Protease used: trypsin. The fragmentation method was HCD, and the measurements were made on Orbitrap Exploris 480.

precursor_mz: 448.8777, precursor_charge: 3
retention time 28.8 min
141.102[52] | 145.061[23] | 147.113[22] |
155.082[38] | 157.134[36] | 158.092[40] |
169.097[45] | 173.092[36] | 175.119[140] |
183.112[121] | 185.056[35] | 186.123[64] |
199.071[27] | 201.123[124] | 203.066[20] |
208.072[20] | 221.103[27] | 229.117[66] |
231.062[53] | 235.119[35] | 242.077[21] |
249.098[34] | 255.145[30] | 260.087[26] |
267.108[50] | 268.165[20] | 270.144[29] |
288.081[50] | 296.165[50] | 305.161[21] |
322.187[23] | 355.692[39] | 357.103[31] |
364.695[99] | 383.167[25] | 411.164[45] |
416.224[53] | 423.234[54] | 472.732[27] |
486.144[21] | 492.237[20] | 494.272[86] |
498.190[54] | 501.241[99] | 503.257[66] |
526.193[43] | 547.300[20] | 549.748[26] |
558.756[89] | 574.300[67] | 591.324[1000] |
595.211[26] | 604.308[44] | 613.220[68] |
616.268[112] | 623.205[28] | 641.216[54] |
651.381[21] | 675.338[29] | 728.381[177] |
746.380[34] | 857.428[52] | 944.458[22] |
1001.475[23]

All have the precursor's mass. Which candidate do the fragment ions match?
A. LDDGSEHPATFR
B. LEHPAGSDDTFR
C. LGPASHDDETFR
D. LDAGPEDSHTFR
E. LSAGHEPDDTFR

Option: A; peptide: LDDGSEHPATFR. Ion matches (b and y): 16 for A, 4 for B, 5 for C, 6 for D and 5 for E.

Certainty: near certain, 99%
Identified fragments:
y(5): 591.324
y(6): 728.381
y(1): 175.119
a(2): 201.123
y(11)^2: 616.268
y(6)^2: 364.695
y(9)^2: 501.241
y(10)^2: 558.756
y(4): 494.272
y(5)-NH3: 574.300
b(2): 229.117
y(3): 423.234
internal-DD: 231.062
internal-PA-CO: 141.102
y(7): 857.428
y(5)^2: 296.165
internal-EH: 267.108
internal-DDG: 288.081
internal-GSEH: 411.164
internal-PA: 169.097
y(1)-NH3: 158.092
y(6)-H2O^2: 355.692
internal-AT-H2O: 155.082
internal-AT: 173.092
internal-HP: 235.119
internal-EH-H2O: 249.098
internal-PAT: 270.144
y(8)^2: 472.732
internal-DGS: 260.087
y(10)-H2O^2: 549.748
y(9): 1001.475
internal-GS: 145.061
y(2): 322.187
y(8): 944.458
y(2)-NH3: 305.161
internal-DGS-H2O: 242.077
internal-DD-CO: 203.066
y(9)-H2O^2: 492.237